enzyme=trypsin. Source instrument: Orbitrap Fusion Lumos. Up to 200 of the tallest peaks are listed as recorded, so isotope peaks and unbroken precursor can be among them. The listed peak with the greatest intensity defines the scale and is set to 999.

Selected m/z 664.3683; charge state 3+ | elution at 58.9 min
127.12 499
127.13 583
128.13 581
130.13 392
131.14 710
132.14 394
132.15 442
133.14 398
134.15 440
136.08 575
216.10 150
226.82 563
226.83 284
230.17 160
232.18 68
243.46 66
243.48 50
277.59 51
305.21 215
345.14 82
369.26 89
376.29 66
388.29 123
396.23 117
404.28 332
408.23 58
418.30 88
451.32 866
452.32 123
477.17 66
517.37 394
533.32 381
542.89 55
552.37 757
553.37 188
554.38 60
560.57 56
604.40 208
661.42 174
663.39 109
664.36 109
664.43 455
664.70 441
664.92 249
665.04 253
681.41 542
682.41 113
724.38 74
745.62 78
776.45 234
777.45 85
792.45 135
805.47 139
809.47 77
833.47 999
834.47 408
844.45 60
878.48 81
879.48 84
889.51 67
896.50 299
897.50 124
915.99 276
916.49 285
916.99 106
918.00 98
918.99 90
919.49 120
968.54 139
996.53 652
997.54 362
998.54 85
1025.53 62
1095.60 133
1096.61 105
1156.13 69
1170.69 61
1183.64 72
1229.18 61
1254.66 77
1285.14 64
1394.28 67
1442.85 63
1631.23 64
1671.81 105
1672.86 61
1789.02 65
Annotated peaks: tag reporter at 127.12, tag reporter at 127.13, tag reporter at 128.13, tag reporter at 130.13, tag reporter at 131.14, tag reporter at 132.14, tag reporter at 132.15, tag reporter at 133.14, tag reporter at 134.15, imm Y at 136.08, internal SQ at 216.10, intact tag at 305.21, internal SQE at 345.14, a1 at 376.29, y4-H2O++ at 396.23, b1 at 404.28, y1 at 451.32, y1 M+1 at 452.32, b2 at 517.37, y2 at 552.37, y2 M+1 at 553.37, y2 M+2 at 554.38, b3 at 604.40, b4 at 661.42, y3 at 681.41, y3 M+1 at 682.41, b5 at 776.45, b5 M+1 at 777.45, y4-NH3 at 792.45, a6 at 805.47, y4 at 809.47, b6 at 833.47, b6 M+1 at 834.47, y5-NH3 at 879.48, y5 at 896.50, y5 M+1 at 897.50, a7 at 968.54, b7 at 996.53, b7 M+1 at 997.54, b7 M+2 at 998.54, b8 at 1095.60, b8 M+1 at 1096.61
Candidate peptides:
#1 (tmtpro)-VLSGN(deam)GYVSQETK(tmtpro) 99%
Modifications: a TMTpro tag on the N-terminus, deamidation on N5 and a TMTpro tag on K13 | Calculated monoisotopic mass: 1990.0868 Da | Error: -1.9 ppm | Intensity explained: 69% | Cleavages seen: 12 of 12 | Order taken from the database: none